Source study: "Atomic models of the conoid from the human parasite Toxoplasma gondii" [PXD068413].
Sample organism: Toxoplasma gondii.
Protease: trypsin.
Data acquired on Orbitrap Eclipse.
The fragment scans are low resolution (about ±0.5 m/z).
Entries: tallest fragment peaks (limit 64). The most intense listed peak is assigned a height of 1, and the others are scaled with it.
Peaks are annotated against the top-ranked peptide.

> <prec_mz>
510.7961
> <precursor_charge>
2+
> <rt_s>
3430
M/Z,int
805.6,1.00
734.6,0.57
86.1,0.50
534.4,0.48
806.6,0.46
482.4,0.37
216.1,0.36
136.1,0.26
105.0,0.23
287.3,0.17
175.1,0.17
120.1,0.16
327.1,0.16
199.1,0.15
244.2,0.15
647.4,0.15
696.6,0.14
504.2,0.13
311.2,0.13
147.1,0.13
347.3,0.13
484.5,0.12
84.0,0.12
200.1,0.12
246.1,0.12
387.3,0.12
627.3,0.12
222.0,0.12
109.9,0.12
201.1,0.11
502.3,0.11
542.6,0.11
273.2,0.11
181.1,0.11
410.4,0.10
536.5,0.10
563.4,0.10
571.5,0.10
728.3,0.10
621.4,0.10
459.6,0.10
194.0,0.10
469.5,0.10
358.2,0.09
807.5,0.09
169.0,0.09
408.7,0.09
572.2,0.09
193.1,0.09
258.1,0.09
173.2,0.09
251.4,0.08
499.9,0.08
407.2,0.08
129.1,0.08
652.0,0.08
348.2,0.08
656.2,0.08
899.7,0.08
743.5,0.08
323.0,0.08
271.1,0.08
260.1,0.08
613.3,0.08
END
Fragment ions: 175.1 [y1 +R], 387.3 [y3 +VL], 534.4 [y4 +F], 647.4 [y5 +I], 734.6 [y6 +S], 805.6 [y7 +A], 216.1 [b2 +SQ], 287.3 [b3 +A], 199.1 [b2-17], 86.1 [immonium L/I], 120.1 [immonium F], 806.6 [y7+i]
Sequence: SQASIFVLR (prob. 0.99)
Theoretical neutral mass: 1019.5764 Da; Error: +1.2 ppm; Share of listed intensity explained: 42%; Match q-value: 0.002; Protein's organism: Toxoplasma gondii; Precursor neutral mass: 1019.578 Da; Order taken from the database: S1-Q2, V7-L8